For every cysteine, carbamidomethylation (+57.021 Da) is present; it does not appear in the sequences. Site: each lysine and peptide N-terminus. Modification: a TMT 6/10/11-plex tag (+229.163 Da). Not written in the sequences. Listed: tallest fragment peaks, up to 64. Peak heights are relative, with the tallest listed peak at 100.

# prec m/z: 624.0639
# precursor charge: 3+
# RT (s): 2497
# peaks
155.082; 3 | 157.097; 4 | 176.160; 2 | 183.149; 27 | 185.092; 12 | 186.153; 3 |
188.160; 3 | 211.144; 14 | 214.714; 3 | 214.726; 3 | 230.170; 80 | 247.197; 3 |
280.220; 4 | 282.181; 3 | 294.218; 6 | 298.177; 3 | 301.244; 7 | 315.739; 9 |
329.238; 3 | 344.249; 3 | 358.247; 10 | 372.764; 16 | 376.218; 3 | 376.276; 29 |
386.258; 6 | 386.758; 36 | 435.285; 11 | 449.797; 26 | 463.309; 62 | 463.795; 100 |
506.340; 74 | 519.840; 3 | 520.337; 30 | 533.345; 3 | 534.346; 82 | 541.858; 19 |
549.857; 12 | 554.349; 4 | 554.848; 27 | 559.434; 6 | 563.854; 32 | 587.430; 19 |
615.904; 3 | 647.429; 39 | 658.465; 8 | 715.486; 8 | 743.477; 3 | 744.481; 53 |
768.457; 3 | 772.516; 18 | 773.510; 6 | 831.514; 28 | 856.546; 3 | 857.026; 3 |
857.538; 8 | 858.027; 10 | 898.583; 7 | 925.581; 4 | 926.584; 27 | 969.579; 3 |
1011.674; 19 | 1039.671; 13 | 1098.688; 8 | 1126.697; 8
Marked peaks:
y1: 376.276
y2: 463.309
y3: 534.346
y4: 647.429
y5: 744.481
y6: 831.514
b1: 587.430
b1++: 294.218
b2: 658.465
b3: 715.486
b3++: 358.247
b4: 772.516
b4++: 386.758
b5++: 435.285
b6: 926.584
b6++: 463.795
b7: 1039.671
b7++: 520.337
b8: 1126.697
b8++: 563.854
b8-H2O++: 554.848
a1: 559.434
a6: 898.583
a7: 1011.674
internal GP: 155.082
internal SP-CO: 157.097
internal PL-CO: 183.149
internal SP: 185.092
internal PL: 211.144
internal PLA: 282.181
internal ISP: 298.177
whole tag: 230.170
Interpretation: KAGGPGISPLASK
Confidence: 99%
Modified residues: only the fixed ones | Formula: C76[13C]12H151N18[15N]3O22 | Mass error: +2.3 ppm | Backbone bonds with an ion: 12 of 12 | Protein: Obscurin (Obscn, A2AAJ9) | Species: Mus musculus | Observed mass: 1869.170 Da | Order not shown by the fragments: none

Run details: The biological source of the sample is Mus musculus. The sample: material: skeletal muscle. The peptides come from proteins digested with trypsin. The data come from Q Exactive HF.